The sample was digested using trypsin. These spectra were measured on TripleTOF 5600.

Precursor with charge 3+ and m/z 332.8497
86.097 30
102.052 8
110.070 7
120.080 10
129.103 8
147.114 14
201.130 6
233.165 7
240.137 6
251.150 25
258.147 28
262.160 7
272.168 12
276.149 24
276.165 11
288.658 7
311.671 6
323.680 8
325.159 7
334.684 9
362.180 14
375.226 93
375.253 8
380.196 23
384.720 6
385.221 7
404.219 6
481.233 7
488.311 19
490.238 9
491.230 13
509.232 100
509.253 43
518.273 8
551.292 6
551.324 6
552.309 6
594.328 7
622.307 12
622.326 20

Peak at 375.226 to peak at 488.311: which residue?
The residue matching the gap of 113.085 is leucine or isoleucine (L/I), residue mass 113.084.

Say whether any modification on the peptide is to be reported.
No, there is none to report.

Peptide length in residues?
The peptide is 8 residues long.

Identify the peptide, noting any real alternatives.
HLEEIVEK
Estimated confidence: very strong

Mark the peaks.
immonium L/I = 86.097; immonium H = 110.070; y1-H2O = 129.103; y1 = 147.114; b2 = 251.150; y2-H2O = 258.147; b3-H2O = 362.180; y3 = 375.226; b3 = 380.196; y4 = 488.311; b4-H2O = 491.230; b4 = 509.232; a5 = 594.328; b5 = 622.326

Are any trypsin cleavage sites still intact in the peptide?
No.